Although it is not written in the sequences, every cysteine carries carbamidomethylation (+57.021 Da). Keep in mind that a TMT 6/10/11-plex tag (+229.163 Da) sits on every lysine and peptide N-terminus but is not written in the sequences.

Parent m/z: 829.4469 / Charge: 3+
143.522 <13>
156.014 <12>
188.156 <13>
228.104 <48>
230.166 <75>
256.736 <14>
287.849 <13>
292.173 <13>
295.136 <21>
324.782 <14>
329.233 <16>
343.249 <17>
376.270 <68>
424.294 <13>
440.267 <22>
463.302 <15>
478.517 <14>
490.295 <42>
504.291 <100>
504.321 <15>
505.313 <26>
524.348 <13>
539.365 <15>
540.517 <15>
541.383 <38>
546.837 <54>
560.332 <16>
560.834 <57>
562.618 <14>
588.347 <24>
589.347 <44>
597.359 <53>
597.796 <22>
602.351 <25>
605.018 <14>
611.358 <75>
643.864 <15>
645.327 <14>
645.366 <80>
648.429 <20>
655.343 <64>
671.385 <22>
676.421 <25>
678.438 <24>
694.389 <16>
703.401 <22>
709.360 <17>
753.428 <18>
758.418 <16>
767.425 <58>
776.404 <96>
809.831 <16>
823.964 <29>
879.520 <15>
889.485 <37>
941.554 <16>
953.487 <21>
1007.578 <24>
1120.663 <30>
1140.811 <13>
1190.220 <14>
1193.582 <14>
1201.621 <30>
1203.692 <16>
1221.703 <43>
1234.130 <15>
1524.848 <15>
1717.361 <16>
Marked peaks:
* 376.27 = y1
* 505.31 = y2
* 709.36 = y4
* 953.49 = y6
* 879.52 = b3
* 440.27 = b3^2
* 1007.58 = b4
* 504.29 = b4^2
* 1120.66 = b5
* 560.83 = b5^2
* 1221.70 = b6
* 611.36 = b6^2
* 703.40 = b8^2
* 767.43 = b9^2
* 823.96 = b10^2
* 889.49 = b11^2
* 588.35 = y3-CH4SO
* 645.37 = y4-CH4SO
* 776.40 = y5-CH4SO
* 1201.62 = y9-CH4SO
* 1203.69 = b6-H2O
* 602.35 = b6-H2O^2
* 694.39 = b8-H2O^2
* 758.42 = b9-H2O^2
* 230.17 = whole tag
Candidates, best first:
1) YKEQLTPSQLMGM[+15.9949]EK (prob. 98%)
Mods: oxidation on M13
Elemental formula: C101[13C]12H187N22[15N]3O32S2
Monoisotopic mass: 2485.3529 Da
Error: -13.7 ppm
Matched intensity: 53%
Bond coverage: 10 of 14
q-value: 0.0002
From protein: Transcription factor A, mitochondrial (Tfam, P40630)
Species: Mus musculus

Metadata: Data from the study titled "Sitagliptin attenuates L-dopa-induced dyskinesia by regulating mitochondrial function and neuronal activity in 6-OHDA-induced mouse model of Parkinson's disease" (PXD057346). The sample material stems from Mus musculus. Sample conditions: run type: fraction series; material: striatum; mixed conditions: vehicle + L-dopa and sitagliptin + L-dopa; fraction: fraction 11. The protein sample was treated with trypsin for digestion. Instrument used: Orbitrap Exploris 240. Fragmentation used: HCD.